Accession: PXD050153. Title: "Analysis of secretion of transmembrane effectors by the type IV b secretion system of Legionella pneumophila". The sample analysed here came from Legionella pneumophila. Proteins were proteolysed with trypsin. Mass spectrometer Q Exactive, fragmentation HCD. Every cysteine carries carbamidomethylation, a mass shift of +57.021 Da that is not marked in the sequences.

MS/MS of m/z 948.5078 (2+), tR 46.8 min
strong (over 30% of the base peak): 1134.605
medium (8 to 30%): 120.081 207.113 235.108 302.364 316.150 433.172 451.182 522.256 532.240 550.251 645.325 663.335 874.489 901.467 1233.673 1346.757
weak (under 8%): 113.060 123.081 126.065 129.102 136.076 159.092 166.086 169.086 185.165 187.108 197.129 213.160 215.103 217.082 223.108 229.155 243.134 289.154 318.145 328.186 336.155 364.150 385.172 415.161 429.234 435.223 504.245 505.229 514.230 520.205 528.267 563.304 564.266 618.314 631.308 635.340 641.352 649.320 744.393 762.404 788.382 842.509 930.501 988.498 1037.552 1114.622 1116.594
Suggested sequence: SFTDVIVPYPTLSEISK
Certainty: firm
Modifications: none
Precursor error: +4.3 ppm
Matched intensity: 79%
Backbone bonds with an ion: 9 of 16
Order not fixed by the main ion series: S1-F2, P10-L12, S13-K17
Annotated peaks: 120.081 immonium F; 129.102 y_1-H2O; 136.076 immonium Y; 185.165 VI-CO internal; 187.108 DV-CO internal; 197.129 VP internal; 207.113 a_2; 213.160 VI internal; 215.103 DV internal; 217.082 TD internal; 235.108 b_2; 243.134 EI internal; 316.150 TDV internal; 318.145 b_3-H2O; 328.186 DVI internal; 336.155 b_3; 364.150 FTD internal; 429.234 y_8-NH3^2; 433.172 b_4-H2O; 451.182 b_4; 522.256 a_5; 528.267 PTLSE internal; 532.240 b_5-H2O; 550.251 b_5; 563.304 y_5; 635.340 a_6; 641.352 PTLSEI internal; 645.325 b_6-H2O; 663.335 b_6; 744.393 b_7-H2O; 762.404 b_7; 874.489 y_8; 1037.552 y_9; 1116.594 y_10-H2O; 1134.605 y_10; 1233.673 y_11; 1346.757 y_12